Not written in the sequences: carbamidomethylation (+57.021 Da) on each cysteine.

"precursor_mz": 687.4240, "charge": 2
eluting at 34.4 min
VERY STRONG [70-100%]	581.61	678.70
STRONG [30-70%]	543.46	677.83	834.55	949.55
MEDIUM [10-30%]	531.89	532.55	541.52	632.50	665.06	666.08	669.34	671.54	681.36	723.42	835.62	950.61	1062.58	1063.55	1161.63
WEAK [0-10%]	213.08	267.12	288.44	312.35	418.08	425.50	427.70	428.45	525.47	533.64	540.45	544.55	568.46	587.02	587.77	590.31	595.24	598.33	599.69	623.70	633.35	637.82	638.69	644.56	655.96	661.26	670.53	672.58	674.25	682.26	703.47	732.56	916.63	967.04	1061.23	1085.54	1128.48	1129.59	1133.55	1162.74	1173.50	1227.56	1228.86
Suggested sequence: VIVIDYKPTVVK
P(correct): 0.99
PTMs: none | Intensity explained: 62% | Bonds covered: 8 of 11 | Neutral mass: 1372.833 Da | Residues whose order the peaks leave open: V1-I2, P8-V10
Ions assigned:
  213.08 b2
  312.35 b3
  425.50 b4
  428.45 y4-H2O
  525.47 y5-H2O
  531.89 y9²⁺
  540.45 b5
  543.46 y5
  544.55 y5 isotope
  581.61 y10²⁺
  671.54 y6
  672.58 y6 isotope
  678.70 prec-H2O²⁺
  703.47 b6
  834.55 y7
  835.62 y7 isotope
  949.55 y8
  950.61 y8 isotope
  1062.58 y9
  1063.55 y9 isotope
  1128.48 b10
  1129.59 b10 isotope
  1161.63 y10
  1162.74 y10 isotope
  1227.56 b11

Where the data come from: Conditions of this sample: organism: Glycine max (soybean). Proteolytic enzyme: trypsin. Spectra from LTQ Orbitrap. Fragment m/z values are accurate only to about 0.5.